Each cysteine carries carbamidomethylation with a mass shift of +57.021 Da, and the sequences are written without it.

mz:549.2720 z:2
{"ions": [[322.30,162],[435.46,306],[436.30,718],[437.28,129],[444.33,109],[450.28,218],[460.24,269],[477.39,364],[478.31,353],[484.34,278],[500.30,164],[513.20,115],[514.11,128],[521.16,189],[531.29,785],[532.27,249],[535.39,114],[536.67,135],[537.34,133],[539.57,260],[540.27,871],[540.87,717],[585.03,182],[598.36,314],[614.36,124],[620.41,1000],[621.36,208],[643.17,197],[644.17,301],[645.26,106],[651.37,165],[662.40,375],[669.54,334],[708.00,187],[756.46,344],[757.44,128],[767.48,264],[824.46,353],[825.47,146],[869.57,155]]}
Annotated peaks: 322.30 y2, 436.30 y3, 620.41 y5, 767.48 y6, 824.46 y7, 477.39 y8^2+, 662.40 b7, 460.24 b5-H2O, 450.28 a5, 531.29 b6-H2O or y4-H2O, 540.27 precursor-H2O^2+, 437.28 y3 iso1, 621.36 y5 iso1, 825.47 y7 iso1
Ranking:
#1 GSEGFAINFR (high)
PTMs: none
Chemical formula: C49H72N14O15
Monoisotopic mass: 1096.5302 Da
Bond coverage: 6 of 9
Measured neutral mass: 1096.529 Da

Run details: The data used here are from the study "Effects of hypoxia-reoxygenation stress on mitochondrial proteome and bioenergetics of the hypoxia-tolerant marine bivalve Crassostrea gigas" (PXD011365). The analysed material came from Magallana gigas. Enzyme: trypsin. Fragment tolerance: 0.5 m/z.